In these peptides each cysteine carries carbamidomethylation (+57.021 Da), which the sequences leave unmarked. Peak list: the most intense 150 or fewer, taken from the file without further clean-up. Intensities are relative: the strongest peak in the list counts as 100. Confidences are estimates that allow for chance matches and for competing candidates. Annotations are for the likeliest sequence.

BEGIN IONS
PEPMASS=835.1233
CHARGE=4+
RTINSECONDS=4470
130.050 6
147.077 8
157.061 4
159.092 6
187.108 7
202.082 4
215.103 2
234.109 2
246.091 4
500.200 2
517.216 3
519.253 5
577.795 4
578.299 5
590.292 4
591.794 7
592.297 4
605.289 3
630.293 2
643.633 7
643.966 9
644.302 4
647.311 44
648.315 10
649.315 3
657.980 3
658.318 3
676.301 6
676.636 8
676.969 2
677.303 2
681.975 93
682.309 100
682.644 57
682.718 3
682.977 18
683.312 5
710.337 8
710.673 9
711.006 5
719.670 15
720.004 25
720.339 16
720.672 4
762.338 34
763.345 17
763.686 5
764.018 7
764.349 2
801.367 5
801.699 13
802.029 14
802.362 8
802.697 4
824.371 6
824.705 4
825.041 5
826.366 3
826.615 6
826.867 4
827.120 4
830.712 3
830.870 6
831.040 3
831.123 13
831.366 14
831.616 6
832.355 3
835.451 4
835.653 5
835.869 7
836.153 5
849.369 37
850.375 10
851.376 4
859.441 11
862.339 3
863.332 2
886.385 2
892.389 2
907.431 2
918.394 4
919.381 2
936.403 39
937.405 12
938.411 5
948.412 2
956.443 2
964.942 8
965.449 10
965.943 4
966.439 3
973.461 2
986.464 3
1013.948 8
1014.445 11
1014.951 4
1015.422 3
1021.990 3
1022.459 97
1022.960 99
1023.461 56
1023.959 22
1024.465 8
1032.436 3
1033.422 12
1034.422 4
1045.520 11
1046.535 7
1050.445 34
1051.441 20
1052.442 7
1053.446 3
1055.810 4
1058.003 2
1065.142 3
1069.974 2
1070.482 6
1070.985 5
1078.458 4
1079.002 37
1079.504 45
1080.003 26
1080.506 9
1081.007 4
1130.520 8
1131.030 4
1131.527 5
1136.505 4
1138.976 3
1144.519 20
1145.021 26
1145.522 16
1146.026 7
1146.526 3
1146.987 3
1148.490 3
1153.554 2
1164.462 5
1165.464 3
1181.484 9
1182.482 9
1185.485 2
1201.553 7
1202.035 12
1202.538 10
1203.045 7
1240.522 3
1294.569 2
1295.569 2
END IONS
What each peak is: 147.077 = y1, 234.109 = y2, 519.253 = y4, 590.292 = y5, 647.311 = y6, 762.338 = y7, 849.369 = y8, 936.403 = y9, 1050.445 = y10, 1181.484 = y11, 1294.569 = y12, 948.412 = y17 2+, 1078.458 = y19 2+, 1146.987 = y20 2+, 215.103 = b2, 859.441 = b7, 1045.520 = b8, 591.794 = b9 2+, 907.431 = b14 2+, 605.289 = b14 3+, 964.942 = b15 2+, 643.633 = b15 3+, 1022.459 = b16 2+, 681.975 = b16 3+, 1079.002 = b17 2+, 719.670 = b17 3+, 1144.519 = b18 2+, 1201.553 = b19 2+, 801.367 = b19 3+, 130.050 = y1-NH3, 831.366 = y8-H2O, 918.394 = y9-H2O, 919.381 = y9-NH3, 1032.436 = y10-H2O, 1033.422 = y10-NH3, 517.216 = y10-NH3 2+, 1164.462 = y11-NH3, 1013.948 = b16-NH3 2+, 1070.482 = b17-NH3 2+, 187.108 = a2, 830.870 = prec-NH3 4+, 202.082 = NS internal, 246.091 = MN internal, 159.092 = immonium W, 592.297 = b9 2+ isotope, 643.966 = b15 3+ isotope, 644.302 = b15 3+ 2nd isotope, 648.315 = y6 isotope, 649.315 = y6 2nd isotope, 682.309 = b16 3+ isotope, 682.644 = b16 3+ 2nd isotope, 682.977 = b16 3+ 3rd isotope, 720.004 = b17 3+ isotope, 720.339 = b17 3+ 2nd isotope, 720.672 = b17 3+ 3rd isotope, 763.345 = y7 isotope, 764.349 = y7 2nd isotope, 801.699 = b19 3+ isotope, 802.029 = b19 3+ 2nd isotope, 802.362 = b19 3+ 3rd isotope, 831.123 = prec-NH3 4+ isotope, 850.375 = y8 isotope, 851.376 = y8 2nd isotope, 937.405 = y9 isotope, 938.411 = y9 2nd isotope, 965.449 = b15 2+ isotope, 965.943 = b15 2+ 2nd isotope, 966.439 = b15 2+ 3rd isotope, 1014.445 = b16-NH3 2+ isotope, 1014.951 = b16-NH3 2+ 2nd isotope, 1022.960 = b16 2+ isotope, 1023.461 = b16 2+ 2nd isotope, 1023.959 = b16 2+ 3rd isotope, 1034.422 = y10-NH3 isotope, 1051.441 = y10 isotope, 1052.442 = y10 2nd isotope, 1053.446 = y10 3rd isotope, 1070.985 = b17-NH3 2+ isotope, 1079.504 = b17 2+ isotope, 1080.003 = b17 2+ 2nd isotope, 1080.506 = b17 2+ 3rd isotope, 1145.021 = b18 2+ isotope, 1145.522 = b18 2+ 2nd isotope, 1146.026 = b18 2+ 3rd isotope, 1165.464 = y11-NH3 isotope, 1182.482 = y11 isotope, 1295.569 = y12 isotope
Leading candidate: DVVRNFQWHMERSQDDIMNSSDGARESQ
Estimated confidence: 99%
Runners-up: nothing close
Molecular formula: C136H209N45O50S2
Calculated monoisotopic mass: 3336.4636 Da
Share of listed intensity explained: 83%
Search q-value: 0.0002
Protein: Longitudinals lacking protein-like isoform X1 (LOC113498135, A0A7E5VZW9)
Taxon: Trichoplusia ni
Order taken from the database: D1-V2, V3-Q7, M10-E11, R12-Q14, R25-E26

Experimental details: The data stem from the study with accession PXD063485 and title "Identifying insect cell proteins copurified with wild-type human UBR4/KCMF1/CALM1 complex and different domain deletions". Species of origin: Trichoplusia ni. Sample conditions: strain: High Five cells; material: purified recombinant human UBR4/KCMF1/CALM1 complex with copurified insect proteins; extract: HisTrap affinity and size-exclusion purification. Enzymatic digestion was performed using Asp-N. Instrument: Orbitrap Exploris 480 (fragmentation by HCD).